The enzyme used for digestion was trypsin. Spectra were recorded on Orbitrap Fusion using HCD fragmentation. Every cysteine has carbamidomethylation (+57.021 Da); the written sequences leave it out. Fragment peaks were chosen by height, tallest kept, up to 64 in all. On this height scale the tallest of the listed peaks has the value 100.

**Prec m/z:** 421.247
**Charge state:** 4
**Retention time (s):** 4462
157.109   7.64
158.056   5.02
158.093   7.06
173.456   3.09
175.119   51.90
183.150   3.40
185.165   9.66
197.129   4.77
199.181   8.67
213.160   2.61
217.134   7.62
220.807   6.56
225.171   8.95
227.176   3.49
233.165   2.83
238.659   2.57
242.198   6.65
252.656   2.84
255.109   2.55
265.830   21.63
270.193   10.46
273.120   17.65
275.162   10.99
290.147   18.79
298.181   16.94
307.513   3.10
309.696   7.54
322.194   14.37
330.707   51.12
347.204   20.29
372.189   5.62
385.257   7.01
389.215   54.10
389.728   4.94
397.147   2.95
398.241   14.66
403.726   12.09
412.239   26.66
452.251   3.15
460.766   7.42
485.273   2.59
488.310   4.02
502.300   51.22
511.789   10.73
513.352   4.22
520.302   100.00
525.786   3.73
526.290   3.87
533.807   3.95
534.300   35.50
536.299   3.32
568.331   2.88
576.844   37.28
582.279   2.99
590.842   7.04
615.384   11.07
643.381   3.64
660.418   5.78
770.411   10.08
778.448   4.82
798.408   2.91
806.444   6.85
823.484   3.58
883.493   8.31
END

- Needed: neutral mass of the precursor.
  In daltons, 1680.959, from (m/z − 1.00728) × 4.

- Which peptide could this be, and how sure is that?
  RIPHRYPFLLVDR
Match confidence: firm, 99%

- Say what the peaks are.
  y(1)-H2O	157.109
y(1)-NH3	158.093
y(1)	175.119
int LV-CO	185.165
int LL-CO	199.181
int LV	213.160
b(5) 3+	220.807
int LL	227.176
a(2)	242.198
b(4) 2+	252.656
b(2)	270.193
y(2)-NH3	273.120
b(6) 3+	275.162
y(2)	290.147
b(7) 3+	307.513
b(5)-NH3 2+	322.194
b(5) 2+	330.707
y(3)-NH3	372.189
y(3)	389.215
b(6)-NH3 2+	403.726
b(6) 2+	412.239
b(7)-NH3 2+	452.251
b(7) 2+	460.766
y(4)-NH3	485.273
y(4)	502.300
y(8) 2+	511.789
b(8)-NH3 2+	525.786
b(8)-NH3 2+ iso1	526.290
b(8) 2+	534.300
b(9) 2+	590.842
y(5)	615.384
b(5)-NH3	643.381
int PHRYPF	798.408
b(6)-NH3	806.444

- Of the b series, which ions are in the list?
  b2, b4, b5, b6, b7, b8 and b9.

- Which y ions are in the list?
  y1, y2, y3, y4, y5 and y8.

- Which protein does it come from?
  3-hydroxyacyl-[acyl-carrier-protein] dehydratase FabZ (fabZ, Q8R690), residues 10 to 22.